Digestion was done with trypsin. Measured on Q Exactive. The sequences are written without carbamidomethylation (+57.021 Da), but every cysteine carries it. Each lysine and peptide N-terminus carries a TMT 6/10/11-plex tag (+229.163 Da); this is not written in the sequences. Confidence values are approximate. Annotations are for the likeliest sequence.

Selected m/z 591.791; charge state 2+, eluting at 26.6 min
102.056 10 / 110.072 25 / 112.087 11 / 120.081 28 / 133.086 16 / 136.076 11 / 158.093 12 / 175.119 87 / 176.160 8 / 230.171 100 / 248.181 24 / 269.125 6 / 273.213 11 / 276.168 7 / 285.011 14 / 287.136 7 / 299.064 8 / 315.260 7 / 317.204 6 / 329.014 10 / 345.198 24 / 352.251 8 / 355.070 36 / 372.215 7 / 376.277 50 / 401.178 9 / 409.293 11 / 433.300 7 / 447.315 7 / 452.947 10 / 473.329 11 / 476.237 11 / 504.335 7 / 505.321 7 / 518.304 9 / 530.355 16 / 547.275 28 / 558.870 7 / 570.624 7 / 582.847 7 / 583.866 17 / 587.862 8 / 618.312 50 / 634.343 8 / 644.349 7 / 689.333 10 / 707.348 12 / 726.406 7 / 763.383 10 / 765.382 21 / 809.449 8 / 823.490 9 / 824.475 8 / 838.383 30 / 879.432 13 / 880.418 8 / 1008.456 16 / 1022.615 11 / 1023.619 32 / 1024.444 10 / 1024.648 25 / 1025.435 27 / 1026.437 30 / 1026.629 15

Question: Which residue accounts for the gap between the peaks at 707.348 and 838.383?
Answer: For a gap of 131.035, the match is methionine (M), with residue mass 131.040.

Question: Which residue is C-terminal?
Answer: The residue is arginine (R).

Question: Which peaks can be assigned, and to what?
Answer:
y1 +R: 175.119
y6: 707.348
y7 +M: 838.383
b1 +D: 345.198
b2 +M: 476.237
b3 +A: 547.275
b4 +A: 618.312
b5 +F: 765.382
b6 +N: 879.432
y1-NH3: 158.093
y2-NH3: 287.136
y3-NH3: 401.178
y6-H2O: 689.333
a1: 317.204
imm(E): 102.056
imm(R-NH3): 112.087
imm(F): 120.081
intact tag: 230.171

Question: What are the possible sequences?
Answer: DMAAFNER
Probability correct: 99%